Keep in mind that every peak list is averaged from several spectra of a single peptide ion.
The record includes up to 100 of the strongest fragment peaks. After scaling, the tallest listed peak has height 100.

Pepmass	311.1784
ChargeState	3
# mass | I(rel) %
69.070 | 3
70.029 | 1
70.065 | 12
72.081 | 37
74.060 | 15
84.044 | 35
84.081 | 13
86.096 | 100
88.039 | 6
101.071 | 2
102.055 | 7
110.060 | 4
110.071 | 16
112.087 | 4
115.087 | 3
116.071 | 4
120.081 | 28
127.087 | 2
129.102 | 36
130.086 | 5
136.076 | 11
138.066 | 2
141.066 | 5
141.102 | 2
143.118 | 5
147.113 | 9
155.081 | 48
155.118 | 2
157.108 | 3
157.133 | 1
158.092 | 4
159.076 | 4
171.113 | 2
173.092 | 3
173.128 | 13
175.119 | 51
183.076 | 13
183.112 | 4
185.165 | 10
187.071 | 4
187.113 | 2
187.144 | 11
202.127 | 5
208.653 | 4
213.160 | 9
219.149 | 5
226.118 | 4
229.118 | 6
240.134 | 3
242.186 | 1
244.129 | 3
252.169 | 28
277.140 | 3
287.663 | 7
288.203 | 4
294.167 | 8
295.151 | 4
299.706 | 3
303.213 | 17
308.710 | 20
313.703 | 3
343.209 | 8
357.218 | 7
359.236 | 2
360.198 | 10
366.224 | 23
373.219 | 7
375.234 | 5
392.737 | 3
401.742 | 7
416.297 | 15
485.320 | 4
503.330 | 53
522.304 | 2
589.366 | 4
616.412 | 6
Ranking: {"EADLSLKR": "99%"}
PTMs: none; Elemental formula: C39H70N12O14; Matched intensity: 53%; Protein: Phenylalanine--tRNA ligase beta subunit (pheT, P07395); Order not shown by the fragments: none
Ions assigned: 84.044 (imm. E-H2O), 84.081 (imm. K-NH3), 86.096 (imm. L/I), 88.039 (imm. D), 102.055 (a1), 112.087 (imm. R-NH3), 157.108 (y1-H2O), 158.092 (y1-NH3), 159.076 (AD-CO internal), 173.092 (a2), 175.119 (y1), 183.076 (b2-H2O), 187.071 (AD internal), 208.653 (y3²⁺), 229.118 (DL internal), 242.186 (LK internal), 252.169 (y4²⁺), 299.706 (y5-H2O²⁺), 303.213 (y2), 308.710 (y5²⁺), 357.218 (y6-H2O²⁺), 366.224 (y6²⁺), 392.737 (y7-H2O²⁺), 401.742 (y7²⁺), 416.297 (y3), 485.320 (y4-H2O), 503.330 (y4), 616.412 (y5)

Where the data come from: Sample source (organism): Escherichia coli. The spectra were recorded with HCD fragmentation.